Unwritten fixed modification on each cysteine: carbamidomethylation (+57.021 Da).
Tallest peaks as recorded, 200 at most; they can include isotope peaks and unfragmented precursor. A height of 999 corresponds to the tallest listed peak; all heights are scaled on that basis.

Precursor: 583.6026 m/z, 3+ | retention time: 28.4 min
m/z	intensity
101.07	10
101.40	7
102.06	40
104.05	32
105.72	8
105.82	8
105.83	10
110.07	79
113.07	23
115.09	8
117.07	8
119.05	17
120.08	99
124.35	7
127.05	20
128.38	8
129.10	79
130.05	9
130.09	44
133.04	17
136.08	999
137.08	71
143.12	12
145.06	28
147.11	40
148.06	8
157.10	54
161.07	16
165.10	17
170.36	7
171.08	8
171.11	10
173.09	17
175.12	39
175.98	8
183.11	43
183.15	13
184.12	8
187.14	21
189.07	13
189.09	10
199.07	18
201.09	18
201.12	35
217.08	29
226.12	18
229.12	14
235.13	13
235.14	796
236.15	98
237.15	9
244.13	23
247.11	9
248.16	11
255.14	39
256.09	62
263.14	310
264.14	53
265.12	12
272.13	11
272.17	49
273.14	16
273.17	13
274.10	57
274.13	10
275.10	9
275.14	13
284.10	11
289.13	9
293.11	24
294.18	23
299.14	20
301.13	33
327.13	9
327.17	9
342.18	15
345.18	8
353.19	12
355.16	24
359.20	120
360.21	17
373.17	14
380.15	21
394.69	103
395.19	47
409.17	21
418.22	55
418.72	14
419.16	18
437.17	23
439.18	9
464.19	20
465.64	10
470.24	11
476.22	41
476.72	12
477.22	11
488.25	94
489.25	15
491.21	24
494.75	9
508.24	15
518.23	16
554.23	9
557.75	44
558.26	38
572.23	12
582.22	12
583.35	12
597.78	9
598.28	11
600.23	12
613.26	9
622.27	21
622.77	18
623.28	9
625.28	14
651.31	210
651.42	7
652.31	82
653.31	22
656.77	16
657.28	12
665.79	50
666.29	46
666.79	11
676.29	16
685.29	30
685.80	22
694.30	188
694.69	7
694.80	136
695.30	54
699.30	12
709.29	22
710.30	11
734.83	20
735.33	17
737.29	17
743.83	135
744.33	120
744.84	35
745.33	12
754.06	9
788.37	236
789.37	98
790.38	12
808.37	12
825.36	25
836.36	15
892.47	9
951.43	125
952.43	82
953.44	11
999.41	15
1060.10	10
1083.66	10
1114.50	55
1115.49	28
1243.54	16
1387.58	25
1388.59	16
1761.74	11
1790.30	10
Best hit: VYVGSEYYHYESPR
Conf.: secure
PTMs: none; Molecular formula: C81H109N19O25; Matched intensity: 81%; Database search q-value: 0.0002; From protein: Hemopexin (hpxb, A0A1S3MVQ2); Location: 404-417; Neutral mass: 1747.786 Da
Explained peaks: 175.12 (y1) | 272.17 (y2) | 359.20 (y3) | 488.25 (y4) | 651.31 (y5) | 788.37 (y6) | 394.69 (y6^2+) | 951.43 (y7) | 476.22 (y7^2+) | 1114.50 (y8) | 557.75 (y8^2+) | 1243.54 (y9) | 622.27 (y9^2+) | 665.79 (y10^2+) | 1387.58 (y11) | 694.30 (y11^2+) | 743.83 (y12^2+) | 825.36 (y13^2+) | 263.14 (b2) | 255.14 (y2-17) | 342.18 (y3-17) | 470.24 (y4-18) | 613.26 (y9-18^2+) | 685.29 (y11-18^2+) | 734.83 (y12-18^2+) | 235.14 (a2) | 117.07 (int GS-28) | 127.05 (int GS-18) | 129.10 (int VG-28) | 145.06 (int GS) | 157.10 (int VG) | 189.09 (int SE-28) | 199.07 (int SE-18) | 217.08 (int SE) | 226.12 (int VGS-18) | 244.13 (int VGS) | 256.09 (int GSE-18) | 265.12 (int EY-28) | 273.14 (int YH-28) | 274.10 (int GSE) | 275.10 (int EY-18) | 293.11 (int EY) | 299.14 (int YY-28) | 301.13 (int YH) | 327.13 (int YY) | 373.17 (int VGSE) | 380.15 (int SEY) | 437.17 (int GSEY) | 464.19 (int YYH) | 102.06 (immonium E) | 110.07 (immonium H) | 136.08 (immonium Y) | 137.08 (immonium Y iso1) | 236.15 (a2 iso1) | 237.15 (a2 iso2) | 264.14 (b2 iso1) | 273.17 (y2 iso1) | 360.21 (y3 iso1) | 395.19 (y6^2+ iso1) | 476.72 (y7^2+ iso1) | 477.22 (y7^2+ iso2) | 489.25 (y4 iso1) | 558.26 (y8^2+ iso1) | 622.77 (y9^2+ iso1) | 623.28 (y9^2+ iso2) | 652.31 (y5 iso1) | 666.29 (y10^2+ iso1) | 666.79 (y10^2+ iso2) | 685.80 (y11-18^2+ iso1) | 694.80 (y11^2+ iso1) | 695.30 (y11^2+ iso2) | 735.33 (y12-18^2+ iso1) | 744.33 (y12^2+ iso1) | 744.84 (y12^2+ iso2) | 789.37 (y6 iso1) | 790.38 (y6 iso2) | 952.43 (y7 iso1) | 953.44 (y7 iso2) | 1388.59 (y11 iso1)

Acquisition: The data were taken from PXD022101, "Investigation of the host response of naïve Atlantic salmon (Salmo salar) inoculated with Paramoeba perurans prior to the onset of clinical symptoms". Sample species: Salmo salar. The sample: material: blood serum. The peptides come from proteins digested with trypsin. Data were collected with HCD fragmentation on Q Exactive.